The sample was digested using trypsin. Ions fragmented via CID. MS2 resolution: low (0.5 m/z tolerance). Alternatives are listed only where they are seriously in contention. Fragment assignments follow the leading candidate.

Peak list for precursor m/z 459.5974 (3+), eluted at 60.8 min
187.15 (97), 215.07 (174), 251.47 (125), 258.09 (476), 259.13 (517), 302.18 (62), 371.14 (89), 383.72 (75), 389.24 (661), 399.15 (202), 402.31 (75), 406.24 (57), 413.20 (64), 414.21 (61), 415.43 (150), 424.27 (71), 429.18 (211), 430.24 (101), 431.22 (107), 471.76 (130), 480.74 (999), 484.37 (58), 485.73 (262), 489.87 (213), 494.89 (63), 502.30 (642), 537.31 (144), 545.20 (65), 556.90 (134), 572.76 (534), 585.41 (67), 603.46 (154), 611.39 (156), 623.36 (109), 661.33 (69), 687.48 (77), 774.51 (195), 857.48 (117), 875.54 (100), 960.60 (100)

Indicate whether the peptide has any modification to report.
Nope.

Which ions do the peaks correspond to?
187.15 = a2, 215.07 = b2, 258.09 = a3, 302.18 = y5++, 371.14 = y3-H2O or a4, 383.72 = y6++, 389.24 = y3, 399.15 = b4, 429.18 = b8-H2O++, 480.74 = y8-H2O++, 484.37 = y4-H2O, 485.73 = b9-H2O++, 489.87 = y8++, 494.89 = b9++, 502.30 = y4, 545.20 = b10++, 585.41 = y5-H2O, 603.46 = y5, 611.39 = b6, 623.36 = y11-H2O++, 774.51 = b7, 857.48 = b8-H2O, 875.54 = b8

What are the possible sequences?
LTALPDYTLTLR
Chance of being right: 99%

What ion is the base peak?
mz=480.74; ion=y8-H2O++; description=the last 8 residues (PDYTLTLR), charge 2+ after loss of water

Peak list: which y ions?
y3, y4, y5, y6 and y8.

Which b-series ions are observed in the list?
b2, b4, b6, b7, b8, b9 and b10.